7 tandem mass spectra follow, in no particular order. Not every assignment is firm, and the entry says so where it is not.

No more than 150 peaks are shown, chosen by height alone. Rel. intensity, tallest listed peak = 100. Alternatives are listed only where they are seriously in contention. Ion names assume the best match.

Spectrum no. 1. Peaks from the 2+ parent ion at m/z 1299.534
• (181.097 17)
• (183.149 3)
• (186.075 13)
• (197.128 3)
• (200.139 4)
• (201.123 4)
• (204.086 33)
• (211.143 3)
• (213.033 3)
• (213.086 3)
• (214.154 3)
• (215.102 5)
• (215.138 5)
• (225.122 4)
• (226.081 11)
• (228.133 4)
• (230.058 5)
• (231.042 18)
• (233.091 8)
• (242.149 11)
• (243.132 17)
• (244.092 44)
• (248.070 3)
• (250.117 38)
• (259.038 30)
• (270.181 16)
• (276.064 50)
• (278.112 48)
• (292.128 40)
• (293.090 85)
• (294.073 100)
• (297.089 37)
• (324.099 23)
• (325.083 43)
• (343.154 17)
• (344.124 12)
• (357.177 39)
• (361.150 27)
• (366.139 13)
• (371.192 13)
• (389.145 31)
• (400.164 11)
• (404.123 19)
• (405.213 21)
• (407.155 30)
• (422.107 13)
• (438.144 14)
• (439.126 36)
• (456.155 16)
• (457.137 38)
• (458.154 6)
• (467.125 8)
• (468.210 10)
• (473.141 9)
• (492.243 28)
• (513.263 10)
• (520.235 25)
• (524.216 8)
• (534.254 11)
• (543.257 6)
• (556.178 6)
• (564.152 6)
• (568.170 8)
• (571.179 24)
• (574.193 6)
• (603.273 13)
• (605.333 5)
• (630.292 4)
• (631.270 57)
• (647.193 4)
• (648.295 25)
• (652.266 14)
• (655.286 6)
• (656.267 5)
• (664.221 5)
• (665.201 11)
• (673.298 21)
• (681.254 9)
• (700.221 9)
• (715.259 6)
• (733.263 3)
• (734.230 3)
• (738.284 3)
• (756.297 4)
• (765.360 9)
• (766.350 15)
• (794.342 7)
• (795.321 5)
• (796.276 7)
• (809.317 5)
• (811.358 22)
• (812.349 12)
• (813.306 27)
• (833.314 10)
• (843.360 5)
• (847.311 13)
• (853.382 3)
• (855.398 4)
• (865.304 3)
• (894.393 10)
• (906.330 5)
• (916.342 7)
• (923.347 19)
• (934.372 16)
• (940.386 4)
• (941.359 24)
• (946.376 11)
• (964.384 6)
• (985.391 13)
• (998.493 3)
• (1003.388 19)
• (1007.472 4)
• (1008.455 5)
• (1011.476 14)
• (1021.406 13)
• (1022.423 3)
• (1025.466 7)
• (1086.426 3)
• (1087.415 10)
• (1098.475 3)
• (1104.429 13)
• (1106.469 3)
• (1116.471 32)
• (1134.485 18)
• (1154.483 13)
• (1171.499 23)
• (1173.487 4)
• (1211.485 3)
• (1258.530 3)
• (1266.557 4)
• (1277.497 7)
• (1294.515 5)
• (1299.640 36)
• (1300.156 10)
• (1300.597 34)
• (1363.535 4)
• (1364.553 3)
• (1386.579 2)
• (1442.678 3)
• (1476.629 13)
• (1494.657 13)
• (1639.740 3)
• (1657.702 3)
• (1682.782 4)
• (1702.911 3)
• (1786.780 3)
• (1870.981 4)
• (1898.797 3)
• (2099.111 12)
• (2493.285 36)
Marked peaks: y2 (293.090) | y3 (456.155) | y4 (571.179) | y5 (700.221) | y6 (813.306) | y7 (941.359) | y8 (1104.429) | b3 (270.181) | b5 (513.263) | b6 (673.298) | b7 (833.314) | b8 (934.372) | b9 (1021.406) | b10 (1134.485) | b11 (1294.515) | b14 (1657.702) | y2-NH3 (276.064) | y3-H2O (438.144) | y3-NH3 (439.126) | y6-NH3 (796.276) | y7-H2O (923.347) | y8-H2O (1086.426) | y8-NH3 (1087.415) | b6-H2O (655.286) | b6-NH3 (656.267) | b9-H2O (1003.388) | b10-H2O (1116.471) | b11-NH3 (1277.497) | b12-H2O (1363.535) | b13-H2O (1476.629) | int. SIC[+57.0215] (361.150) | int. QLE (371.192) | int. DQC[+57.0215] (404.123) | int. LYQ (405.213) | int. SLYQ (492.243) | int. C[+57.0215]SLY (524.216) | int. YQLE (534.254) | int. DQC[+57.0215]C[+57.0215] (564.152) | int. EN[+0.9840]YC[+57.0215] (568.170)
Sequence: GIVDQC[+57.0215]C[+57.0215]TSIC[+57.0215]SLYQLEN[+0.9840]YC[+57.0215]N
Match probability: 0.95
Mods: carbamidomethylation on C6, carbamidomethylation on C7, carbamidomethylation on C11, deamidation on N18 and carbamidomethylation on C20; Calculated monoisotopic mass: 2597.0542 Da; Share of listed intensity explained: 32%

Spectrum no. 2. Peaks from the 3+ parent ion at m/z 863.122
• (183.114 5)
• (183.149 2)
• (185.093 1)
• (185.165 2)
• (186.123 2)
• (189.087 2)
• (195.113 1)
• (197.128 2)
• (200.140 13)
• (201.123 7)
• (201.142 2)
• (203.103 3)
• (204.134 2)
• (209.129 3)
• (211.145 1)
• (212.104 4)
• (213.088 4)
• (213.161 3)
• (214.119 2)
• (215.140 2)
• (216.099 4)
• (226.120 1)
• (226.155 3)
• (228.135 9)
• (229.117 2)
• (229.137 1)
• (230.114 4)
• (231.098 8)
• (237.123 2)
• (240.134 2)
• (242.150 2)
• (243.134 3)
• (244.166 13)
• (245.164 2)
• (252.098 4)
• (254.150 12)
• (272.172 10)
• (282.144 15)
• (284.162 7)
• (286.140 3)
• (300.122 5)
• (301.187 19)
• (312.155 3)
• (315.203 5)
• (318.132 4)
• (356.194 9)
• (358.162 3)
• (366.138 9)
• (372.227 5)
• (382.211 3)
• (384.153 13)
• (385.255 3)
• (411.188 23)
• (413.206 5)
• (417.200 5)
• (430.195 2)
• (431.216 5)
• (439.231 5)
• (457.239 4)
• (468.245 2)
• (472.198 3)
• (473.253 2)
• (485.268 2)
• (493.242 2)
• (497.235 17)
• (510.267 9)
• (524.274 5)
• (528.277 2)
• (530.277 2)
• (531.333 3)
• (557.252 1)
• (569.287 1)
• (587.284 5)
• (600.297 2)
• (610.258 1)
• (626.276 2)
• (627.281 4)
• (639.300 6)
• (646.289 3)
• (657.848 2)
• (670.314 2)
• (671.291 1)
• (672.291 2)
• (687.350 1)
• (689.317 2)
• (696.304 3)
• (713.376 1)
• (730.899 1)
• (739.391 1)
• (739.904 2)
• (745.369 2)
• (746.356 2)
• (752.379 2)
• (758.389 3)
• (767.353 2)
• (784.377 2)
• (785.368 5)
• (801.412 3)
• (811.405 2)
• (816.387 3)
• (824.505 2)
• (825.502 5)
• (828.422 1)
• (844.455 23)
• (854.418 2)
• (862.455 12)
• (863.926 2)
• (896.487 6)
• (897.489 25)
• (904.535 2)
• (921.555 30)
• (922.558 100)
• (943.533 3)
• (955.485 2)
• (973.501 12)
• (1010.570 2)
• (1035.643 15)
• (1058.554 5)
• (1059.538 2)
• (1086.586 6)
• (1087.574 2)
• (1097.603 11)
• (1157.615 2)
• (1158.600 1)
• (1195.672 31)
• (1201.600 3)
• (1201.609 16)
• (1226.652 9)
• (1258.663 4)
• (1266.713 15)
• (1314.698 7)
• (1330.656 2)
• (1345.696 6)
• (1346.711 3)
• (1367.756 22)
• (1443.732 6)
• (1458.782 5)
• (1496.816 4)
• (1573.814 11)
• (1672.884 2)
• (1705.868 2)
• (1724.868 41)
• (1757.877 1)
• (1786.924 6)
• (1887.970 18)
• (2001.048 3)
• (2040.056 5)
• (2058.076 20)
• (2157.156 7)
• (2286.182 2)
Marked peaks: y2 (244.166) | y3 (315.203) | y8 (943.533) | y9 (1058.554) | y10 (1157.615) | y11 (1258.663) | y12 (1345.696) | y13 (1458.782) | y14 (1573.814) | y15 (1672.884) | y16 (1786.924) | y17 (1887.970) | y18 (2001.048) | y19 (2058.076) | y20 (2157.156) | y21 (2286.182) | b2 (201.123) | b4 (431.216) | b5 (530.277) | y2-H2O (226.155) | y15-NH3^2+ (828.422) | y19-H2O (2040.056) | b2-H2O (183.114) | b3-H2O (284.162) | b4-H2O (413.206) | b6-H2O (569.287) | y12 iso1 (1346.711)
Sequence: ISTEVGITNVDLSTVDKD[+57.0215]QSIAPK
Match probability: 0.55
Runners-up: ISTEVGITNVDLSTVDK[+57.0215]DQSIAPK, probability 0.10; ISTEVGITNVDLSTVD[+57.0215]KDQSIAPK, probability 0.05

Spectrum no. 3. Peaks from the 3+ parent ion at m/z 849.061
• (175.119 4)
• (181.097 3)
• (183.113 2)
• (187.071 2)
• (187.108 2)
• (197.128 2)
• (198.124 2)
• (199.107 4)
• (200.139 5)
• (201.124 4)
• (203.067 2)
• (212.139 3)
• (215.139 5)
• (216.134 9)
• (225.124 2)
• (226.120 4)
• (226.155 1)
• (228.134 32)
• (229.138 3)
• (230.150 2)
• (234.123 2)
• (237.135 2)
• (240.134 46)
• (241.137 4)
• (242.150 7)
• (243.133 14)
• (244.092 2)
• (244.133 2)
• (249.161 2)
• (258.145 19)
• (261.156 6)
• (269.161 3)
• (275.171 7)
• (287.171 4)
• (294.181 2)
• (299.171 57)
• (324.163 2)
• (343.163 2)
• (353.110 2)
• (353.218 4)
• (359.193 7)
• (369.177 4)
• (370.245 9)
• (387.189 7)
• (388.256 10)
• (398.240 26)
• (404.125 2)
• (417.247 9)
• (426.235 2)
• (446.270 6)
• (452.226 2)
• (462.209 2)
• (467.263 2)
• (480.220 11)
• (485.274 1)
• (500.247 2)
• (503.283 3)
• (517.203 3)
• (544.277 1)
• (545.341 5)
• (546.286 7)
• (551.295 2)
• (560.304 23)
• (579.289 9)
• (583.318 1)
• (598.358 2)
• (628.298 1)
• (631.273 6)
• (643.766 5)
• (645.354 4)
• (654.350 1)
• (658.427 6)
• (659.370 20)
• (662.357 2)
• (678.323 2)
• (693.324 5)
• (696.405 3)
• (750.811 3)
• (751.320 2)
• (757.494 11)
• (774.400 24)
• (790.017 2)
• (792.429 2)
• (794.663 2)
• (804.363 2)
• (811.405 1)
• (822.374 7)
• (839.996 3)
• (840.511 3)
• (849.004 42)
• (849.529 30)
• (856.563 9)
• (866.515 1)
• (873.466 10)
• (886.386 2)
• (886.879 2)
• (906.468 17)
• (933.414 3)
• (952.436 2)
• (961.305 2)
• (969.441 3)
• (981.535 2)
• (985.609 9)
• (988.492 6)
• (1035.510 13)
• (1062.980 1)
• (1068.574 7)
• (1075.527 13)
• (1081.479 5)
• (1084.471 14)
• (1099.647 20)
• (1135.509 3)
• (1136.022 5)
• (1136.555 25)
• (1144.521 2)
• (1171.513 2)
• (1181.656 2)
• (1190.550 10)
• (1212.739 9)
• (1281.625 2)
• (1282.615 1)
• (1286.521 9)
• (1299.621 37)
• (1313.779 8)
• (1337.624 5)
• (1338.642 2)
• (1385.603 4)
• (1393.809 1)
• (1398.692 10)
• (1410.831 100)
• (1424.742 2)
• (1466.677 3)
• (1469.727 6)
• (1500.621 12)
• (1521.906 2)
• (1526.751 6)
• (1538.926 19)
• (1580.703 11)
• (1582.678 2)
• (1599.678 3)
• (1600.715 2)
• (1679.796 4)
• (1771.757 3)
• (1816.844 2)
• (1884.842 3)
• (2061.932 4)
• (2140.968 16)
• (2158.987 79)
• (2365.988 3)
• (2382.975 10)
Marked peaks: y2 (275.171) | y3 (388.256) | y4 (503.283) | y5 (560.304) | y6 (659.370) | y7 (774.400) | y8 (873.466) | y9 (988.492) | y10 (1075.527) | y11 (1190.550) | y12 (1337.624) | y13 (1466.677) | y14 (1580.703) | y16 (1816.844) | y17^2+ (952.436) | y19 (2061.932) | y20 (2158.987) | y21^2+ (1144.521) | b3 (258.145) | b4 (387.189) | b17 (1771.757) | b17^2+ (886.386) | y3-H2O (370.245) | y4-H2O (485.274) | y20-H2O (2140.968) | y21-H2O^2+ (1135.509) | b3-H2O (240.134) | b4-H2O (369.177) | a3 (230.150) | a4 (359.193) | int. VNE (343.163) | int. HVNE (480.220) | int. PGTSHV (579.289) | b3-H2O iso1 (241.137)
Sequence: GSLQ[+0.9840]PGTSHVNEFDSDVDVGDLQK
Match probability: 0.99
Mods: deamidation on Q4; Calculated monoisotopic mass: 2544.1616 Da; Share of listed intensity explained: 31%

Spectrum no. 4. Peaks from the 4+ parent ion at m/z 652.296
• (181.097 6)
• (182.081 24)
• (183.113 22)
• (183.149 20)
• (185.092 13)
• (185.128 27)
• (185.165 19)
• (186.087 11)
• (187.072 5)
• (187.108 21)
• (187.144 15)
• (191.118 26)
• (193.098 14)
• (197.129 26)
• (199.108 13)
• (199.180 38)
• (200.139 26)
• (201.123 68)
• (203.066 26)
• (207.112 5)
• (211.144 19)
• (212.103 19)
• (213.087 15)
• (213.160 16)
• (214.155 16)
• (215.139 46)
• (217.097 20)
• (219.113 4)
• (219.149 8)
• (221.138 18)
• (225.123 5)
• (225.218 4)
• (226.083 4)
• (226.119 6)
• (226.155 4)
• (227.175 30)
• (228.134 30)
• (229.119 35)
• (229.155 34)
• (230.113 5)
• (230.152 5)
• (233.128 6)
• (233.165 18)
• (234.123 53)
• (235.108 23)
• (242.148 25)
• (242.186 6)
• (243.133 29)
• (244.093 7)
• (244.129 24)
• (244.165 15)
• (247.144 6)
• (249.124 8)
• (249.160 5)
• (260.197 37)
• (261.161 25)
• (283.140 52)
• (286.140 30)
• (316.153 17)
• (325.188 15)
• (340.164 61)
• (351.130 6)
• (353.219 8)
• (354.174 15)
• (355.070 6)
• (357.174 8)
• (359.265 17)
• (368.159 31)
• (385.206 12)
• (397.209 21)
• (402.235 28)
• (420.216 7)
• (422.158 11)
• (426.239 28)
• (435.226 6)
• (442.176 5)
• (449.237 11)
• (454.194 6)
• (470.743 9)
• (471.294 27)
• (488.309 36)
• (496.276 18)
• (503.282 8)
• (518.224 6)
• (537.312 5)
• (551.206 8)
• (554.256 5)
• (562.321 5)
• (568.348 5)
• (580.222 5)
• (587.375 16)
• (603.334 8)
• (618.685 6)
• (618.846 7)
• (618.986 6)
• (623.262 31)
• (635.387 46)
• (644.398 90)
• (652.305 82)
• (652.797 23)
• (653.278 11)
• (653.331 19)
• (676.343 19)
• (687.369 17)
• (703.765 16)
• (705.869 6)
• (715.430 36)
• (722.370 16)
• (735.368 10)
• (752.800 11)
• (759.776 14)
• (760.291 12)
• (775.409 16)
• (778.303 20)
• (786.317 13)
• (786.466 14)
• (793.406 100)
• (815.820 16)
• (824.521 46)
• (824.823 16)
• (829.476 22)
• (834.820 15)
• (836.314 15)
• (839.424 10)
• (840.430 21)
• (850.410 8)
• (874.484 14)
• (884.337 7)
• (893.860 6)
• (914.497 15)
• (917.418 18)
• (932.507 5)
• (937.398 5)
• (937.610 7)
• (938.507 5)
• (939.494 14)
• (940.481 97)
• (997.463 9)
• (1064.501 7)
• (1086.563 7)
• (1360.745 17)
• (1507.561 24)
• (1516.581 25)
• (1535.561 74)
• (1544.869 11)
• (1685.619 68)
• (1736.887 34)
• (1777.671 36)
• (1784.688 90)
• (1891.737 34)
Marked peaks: y2 (260.197) | y3 (359.265) | y4 (488.309) | y5 (587.375) | y6 (644.398) | y7 (715.430) | y8 (829.476) | b13 (1535.561) | b15 (1777.671) | b16 (1891.737) | y2-H2O (242.186) | b8-H2O (884.337) | a2 (234.123) | a13 (1507.561)
Sequence: NFDSLISSNC[+57.0215]TEELENAGVEVLK plus a calcium ion in place of two protons (+37.947 Da), site not determined
Match probability: 0.40

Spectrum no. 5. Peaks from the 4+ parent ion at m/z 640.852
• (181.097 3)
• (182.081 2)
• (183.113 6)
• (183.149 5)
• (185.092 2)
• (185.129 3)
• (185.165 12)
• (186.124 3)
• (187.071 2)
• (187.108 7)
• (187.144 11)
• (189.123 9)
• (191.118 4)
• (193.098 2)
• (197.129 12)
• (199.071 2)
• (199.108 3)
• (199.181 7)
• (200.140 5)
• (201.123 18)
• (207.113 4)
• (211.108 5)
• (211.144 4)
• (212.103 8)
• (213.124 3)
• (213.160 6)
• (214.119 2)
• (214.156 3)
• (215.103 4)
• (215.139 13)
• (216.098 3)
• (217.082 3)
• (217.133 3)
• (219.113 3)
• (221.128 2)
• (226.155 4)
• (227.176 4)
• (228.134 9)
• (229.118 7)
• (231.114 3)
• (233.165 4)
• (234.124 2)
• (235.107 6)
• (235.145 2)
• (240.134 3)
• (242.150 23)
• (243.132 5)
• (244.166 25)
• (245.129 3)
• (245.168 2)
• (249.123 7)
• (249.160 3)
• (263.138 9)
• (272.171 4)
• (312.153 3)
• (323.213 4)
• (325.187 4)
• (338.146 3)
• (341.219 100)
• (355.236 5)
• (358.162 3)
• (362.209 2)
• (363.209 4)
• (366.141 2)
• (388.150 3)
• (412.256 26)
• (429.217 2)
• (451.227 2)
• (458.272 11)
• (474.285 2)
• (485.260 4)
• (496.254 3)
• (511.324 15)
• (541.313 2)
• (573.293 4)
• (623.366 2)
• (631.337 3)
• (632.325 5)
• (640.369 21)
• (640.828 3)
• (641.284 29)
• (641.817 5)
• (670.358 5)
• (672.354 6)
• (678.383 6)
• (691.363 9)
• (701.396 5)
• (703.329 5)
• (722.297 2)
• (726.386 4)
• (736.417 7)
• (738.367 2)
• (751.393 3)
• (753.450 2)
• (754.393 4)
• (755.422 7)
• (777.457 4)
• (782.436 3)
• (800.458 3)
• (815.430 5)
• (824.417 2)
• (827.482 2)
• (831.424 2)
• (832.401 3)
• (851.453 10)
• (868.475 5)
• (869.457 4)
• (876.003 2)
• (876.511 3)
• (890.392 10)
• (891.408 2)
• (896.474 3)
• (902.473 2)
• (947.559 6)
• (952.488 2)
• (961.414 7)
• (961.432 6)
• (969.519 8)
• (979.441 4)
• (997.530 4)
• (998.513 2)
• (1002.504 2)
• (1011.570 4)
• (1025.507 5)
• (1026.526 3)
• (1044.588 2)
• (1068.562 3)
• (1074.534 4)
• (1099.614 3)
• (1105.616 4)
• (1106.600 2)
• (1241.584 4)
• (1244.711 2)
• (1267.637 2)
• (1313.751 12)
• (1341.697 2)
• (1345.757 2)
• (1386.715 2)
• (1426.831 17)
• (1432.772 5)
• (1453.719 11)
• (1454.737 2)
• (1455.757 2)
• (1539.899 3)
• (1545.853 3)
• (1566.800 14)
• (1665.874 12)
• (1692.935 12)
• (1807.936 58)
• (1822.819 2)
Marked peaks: y2 (244.166) | y3 (341.219) | y4 (412.256) | y5 (511.324) | y7 (753.450) | y8 (868.475) | y9 (997.530) | b3 (242.150) | b4 (355.236) | b5 (541.313) | b6 (670.358) | b9 (1105.616) | b13^2+ (782.436) | b15 (1807.936) | y2-H2O (226.155) | y7-NH3 (736.417) | y8-NH3 (851.453) | y12-NH3 (1341.697) | b12-H2O (1432.772) | b13-H2O (1545.853) | a3 (214.156) | int. IED (358.162) | int. FTI (362.209) | int. LWE (429.217) | int. PFTIED (703.329) | y2 iso1 (245.168)
Sequence: AAVLWELH[+57.0215]KPFTIEDIEVAPPK
Match probability: 0.65
Runners-up: AAVLWELHK[+57.0215]PFTIEDIEVAPPK, probability 0.05

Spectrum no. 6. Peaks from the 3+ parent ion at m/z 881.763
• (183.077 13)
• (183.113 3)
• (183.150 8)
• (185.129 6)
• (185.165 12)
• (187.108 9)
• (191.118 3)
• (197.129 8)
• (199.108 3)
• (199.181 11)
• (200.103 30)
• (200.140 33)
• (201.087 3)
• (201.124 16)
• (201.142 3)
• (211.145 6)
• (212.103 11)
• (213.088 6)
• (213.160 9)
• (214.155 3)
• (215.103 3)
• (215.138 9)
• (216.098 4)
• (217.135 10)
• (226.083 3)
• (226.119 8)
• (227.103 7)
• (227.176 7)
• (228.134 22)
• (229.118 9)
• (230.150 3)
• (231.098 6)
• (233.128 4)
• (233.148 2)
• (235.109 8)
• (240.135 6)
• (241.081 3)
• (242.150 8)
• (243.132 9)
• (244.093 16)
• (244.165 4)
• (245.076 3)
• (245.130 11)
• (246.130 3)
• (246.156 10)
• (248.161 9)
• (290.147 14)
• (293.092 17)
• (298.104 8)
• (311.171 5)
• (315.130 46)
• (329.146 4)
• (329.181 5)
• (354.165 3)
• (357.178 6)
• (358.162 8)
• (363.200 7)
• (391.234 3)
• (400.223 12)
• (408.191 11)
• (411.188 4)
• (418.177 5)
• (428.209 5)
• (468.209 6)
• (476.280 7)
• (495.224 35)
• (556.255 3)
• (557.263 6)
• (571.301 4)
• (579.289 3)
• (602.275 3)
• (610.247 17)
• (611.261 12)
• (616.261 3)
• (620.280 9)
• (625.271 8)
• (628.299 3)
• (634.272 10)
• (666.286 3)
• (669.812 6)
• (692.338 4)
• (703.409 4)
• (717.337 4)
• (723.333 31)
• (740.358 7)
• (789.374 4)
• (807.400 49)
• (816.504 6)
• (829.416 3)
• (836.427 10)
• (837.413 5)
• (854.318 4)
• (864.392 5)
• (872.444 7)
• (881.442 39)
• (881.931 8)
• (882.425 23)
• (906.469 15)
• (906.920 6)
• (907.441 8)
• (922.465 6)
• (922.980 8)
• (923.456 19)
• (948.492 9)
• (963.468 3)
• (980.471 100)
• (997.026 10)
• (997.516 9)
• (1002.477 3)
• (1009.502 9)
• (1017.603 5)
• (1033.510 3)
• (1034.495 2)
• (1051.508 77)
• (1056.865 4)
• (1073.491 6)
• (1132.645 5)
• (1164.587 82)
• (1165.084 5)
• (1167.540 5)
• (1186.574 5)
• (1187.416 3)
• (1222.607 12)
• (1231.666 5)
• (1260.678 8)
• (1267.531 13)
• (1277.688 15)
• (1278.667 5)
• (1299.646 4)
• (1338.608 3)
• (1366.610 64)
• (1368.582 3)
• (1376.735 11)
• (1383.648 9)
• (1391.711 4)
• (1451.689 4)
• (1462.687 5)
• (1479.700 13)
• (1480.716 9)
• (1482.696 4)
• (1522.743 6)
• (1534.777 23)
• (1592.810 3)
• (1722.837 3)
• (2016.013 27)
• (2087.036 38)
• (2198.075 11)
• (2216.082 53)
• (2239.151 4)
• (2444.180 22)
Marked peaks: y2 (248.161) | y3 (408.191) | y4 (495.224) | y5 (610.247) | y6 (723.333) | y7 (836.427) | y8 (923.456) | y9 (980.471) | y10 (1051.508) | y11 (1164.587) | y12 (1277.688) | y13 (1376.735) | y20 (2016.013) | y21 (2087.036) | y22 (2216.082) | y24 (2444.180) | y24^2+ (1222.607) | b2 (200.103) | b3 (315.130) | b4 (428.209) | b5 (557.263) | b6 (628.299) | b13 (1267.531) | b14 (1366.610) | b15 (1479.700) | b16 (1592.810) | y2-H2O (230.150) | y10-H2O (1033.510) | y10-NH3 (1034.495) | y22-H2O (2198.075) | b2-NH3 (183.077) | b3-NH3 (298.104) | b4-NH3 (411.188) | b6-NH3 (611.261) | b15-NH3 (1462.687) | a4 (400.223) | a14 (1338.608) | int. SL-H2O (183.113) | int. IA (185.129) | int. VI-CO (185.165) | int. SV (187.108) | int. II-CO (199.181) | int. EA (201.087) | int. SL (201.124) | int. VI (213.160) | int. IE-CO (215.138) | int. AGS (216.098) | int. II (227.176) | int. DI (229.118) | int. IAG (242.150) | int. IE (243.132) | int. QD (244.093) | int. IAGS (329.181) | int. QDI (357.178) | int. DIE (358.162) | b15 iso1 (1480.716)
Sequence: AQDIEAGDGTTSVVIIAGSLLDSC[+57.0215]TK plus a sodium ion in place of a proton (+21.982 Da), site not determined
Match probability: 0.90

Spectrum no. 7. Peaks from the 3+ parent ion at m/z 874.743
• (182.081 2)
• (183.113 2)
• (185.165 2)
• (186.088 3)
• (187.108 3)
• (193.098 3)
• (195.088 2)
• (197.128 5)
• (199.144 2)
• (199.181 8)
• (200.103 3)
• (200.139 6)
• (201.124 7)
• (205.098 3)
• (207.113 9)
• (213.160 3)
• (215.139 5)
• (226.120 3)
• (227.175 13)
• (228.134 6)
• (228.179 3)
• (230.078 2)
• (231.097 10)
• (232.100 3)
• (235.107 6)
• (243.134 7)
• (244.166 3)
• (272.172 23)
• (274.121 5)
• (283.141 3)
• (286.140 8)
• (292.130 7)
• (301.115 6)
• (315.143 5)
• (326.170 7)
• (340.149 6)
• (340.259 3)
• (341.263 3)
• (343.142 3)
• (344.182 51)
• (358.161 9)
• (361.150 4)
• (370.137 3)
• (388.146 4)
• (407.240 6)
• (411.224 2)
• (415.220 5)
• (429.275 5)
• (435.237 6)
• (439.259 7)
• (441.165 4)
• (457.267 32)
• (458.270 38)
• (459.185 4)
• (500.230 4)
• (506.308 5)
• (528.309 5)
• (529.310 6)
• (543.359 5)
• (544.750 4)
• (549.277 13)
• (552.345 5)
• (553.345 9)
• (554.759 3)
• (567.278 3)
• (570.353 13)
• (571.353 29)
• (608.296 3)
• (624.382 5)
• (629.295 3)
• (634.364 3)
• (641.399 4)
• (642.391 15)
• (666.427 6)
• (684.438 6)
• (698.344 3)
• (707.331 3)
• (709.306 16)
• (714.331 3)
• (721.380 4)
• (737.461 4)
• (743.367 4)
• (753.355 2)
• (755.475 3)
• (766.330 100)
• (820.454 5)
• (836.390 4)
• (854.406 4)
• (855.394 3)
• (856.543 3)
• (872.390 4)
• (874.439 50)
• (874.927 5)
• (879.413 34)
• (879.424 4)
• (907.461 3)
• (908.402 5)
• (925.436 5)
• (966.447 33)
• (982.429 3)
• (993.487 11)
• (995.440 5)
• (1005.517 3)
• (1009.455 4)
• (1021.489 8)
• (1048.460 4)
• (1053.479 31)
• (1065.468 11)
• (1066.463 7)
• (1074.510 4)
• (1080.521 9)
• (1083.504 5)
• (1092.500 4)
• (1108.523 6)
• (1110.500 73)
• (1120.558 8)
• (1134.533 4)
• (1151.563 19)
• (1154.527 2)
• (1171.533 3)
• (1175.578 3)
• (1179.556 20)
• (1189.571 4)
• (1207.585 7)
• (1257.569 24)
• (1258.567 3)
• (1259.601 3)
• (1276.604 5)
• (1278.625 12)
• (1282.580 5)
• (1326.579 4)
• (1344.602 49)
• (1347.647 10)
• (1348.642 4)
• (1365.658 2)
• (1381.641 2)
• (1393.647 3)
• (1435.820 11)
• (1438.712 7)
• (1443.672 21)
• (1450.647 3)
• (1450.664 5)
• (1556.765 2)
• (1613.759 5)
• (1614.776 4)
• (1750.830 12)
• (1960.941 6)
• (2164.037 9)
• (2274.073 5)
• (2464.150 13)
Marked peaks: y2 (272.172) | y3 (435.237) | y4 (549.277) | y5 (709.306) | y6 (766.330) | y7 (879.413) | y8 (966.447) | y9 (1053.479) | y10 (1110.500) | y11 (1257.569) | y12 (1344.602) | y13 (1443.672) | y14 (1556.765) | y16 (1750.830) | y19 (2164.037) | y22 (2464.150) | b5 (459.185) | b8 (872.390) | b9 (1009.455) | b11 (1179.556) | b12 (1278.625) | b13 (1365.658) | y10-H2O (1092.500) | y12-H2O (1326.579) | y18-NH3 (1960.941) | y20-H2O (2274.073) | b10-H2O (1048.460) | b13-H2O (1347.647) | a11 (1151.563) | int. SL-H2O (183.113) | int. IV-CO (185.165) | int. GQ (186.088) | int. VS (187.108) | int. HG (195.088) | int. QV-CO (200.139) | int. SL (201.124) | int. FG (205.098) | int. SF-CO (207.113) | int. IV (213.160) | int. QV (228.134) | int. SF (235.107) | int. SFG-H2O (274.121) | int. SFG (292.130) | int. N[+0.9840]GQ (301.115) | int. QW (315.143) | int. SN[+0.9840]GQ (388.146) | int. VHGI (407.240) | y11 iso1 (1258.567) | b13-H2O iso1 (1348.642)
Sequence: ASN[+0.9840]GQWQVHGIVSFGSSLGC[+57.0215]NYPR
Match probability: 0.90
Runners-up: ASNGQ[+0.9840]WQVHGIVSFGSSLGC[+57.0215]NYPR, probability 0.10
Mods: deamidation on N3 and carbamidomethylation on C20; Calculated monoisotopic mass: 2621.2081 Da; Share of listed intensity explained: 49%

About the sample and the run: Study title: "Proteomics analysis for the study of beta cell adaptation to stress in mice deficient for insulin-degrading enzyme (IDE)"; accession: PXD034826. organism=Mus musculus. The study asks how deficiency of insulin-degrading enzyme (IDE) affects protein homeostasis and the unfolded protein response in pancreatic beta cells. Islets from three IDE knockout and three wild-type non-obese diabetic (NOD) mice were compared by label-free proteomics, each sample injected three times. The proteins had been digested by trypsin. The instrument was timsTOF. Fragment m/z values are singly charged equivalents where a charge could be assigned, and as recorded otherwise.